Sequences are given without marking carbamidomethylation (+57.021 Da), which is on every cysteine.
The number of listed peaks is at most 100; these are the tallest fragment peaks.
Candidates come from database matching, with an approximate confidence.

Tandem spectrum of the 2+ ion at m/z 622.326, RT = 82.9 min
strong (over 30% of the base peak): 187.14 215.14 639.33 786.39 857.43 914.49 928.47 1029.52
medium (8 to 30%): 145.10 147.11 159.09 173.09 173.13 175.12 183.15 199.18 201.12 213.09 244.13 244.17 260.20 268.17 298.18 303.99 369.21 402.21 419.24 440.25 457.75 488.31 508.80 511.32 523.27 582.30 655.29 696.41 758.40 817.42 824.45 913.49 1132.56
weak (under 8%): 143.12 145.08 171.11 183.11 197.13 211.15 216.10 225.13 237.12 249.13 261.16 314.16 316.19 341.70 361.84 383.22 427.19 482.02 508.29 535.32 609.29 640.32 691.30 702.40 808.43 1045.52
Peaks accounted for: y1 175.12, y3 419.24, y4 582.30, y5 639.33, y6 786.39, y7 857.43, y8 928.47, y9 1029.52, b2 215.14, b3 316.19, y3-NH3 402.21, b2-H2O 197.13, b3-H2O 298.18, b4-H2O 369.21, b5-H2O 440.25, a2 187.14, internal TA-CO 145.10, internal TA 173.09, internal TAA 244.13
Interpretation: TITAAFGYPFR (confidence 0.99)
Modifications: none | Explained intensity: 49% | Bonds covered: 8 of 10 | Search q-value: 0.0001 | From protein: Synaptophysin like 1 (SYPL1, A0A3S5ZPC1) | Location: 113-123 | Species: Bos taurus | Precursor neutral mass: 1242.637 Da
Probably mixed in: ISMPDVDLDLK [z=2] - y1 147.11, b2 201.12, y2 260.20, y4 488.31, y6 702.40, y8 914.49, y9 1045.52, y10 1132.56

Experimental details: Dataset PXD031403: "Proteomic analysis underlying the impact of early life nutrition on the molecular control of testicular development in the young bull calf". The biological source of the sample is Bos taurus. The sample: material: testes parenchyma. Digestion enzyme: trypsin. Acquisition: HCD on Q Exactive.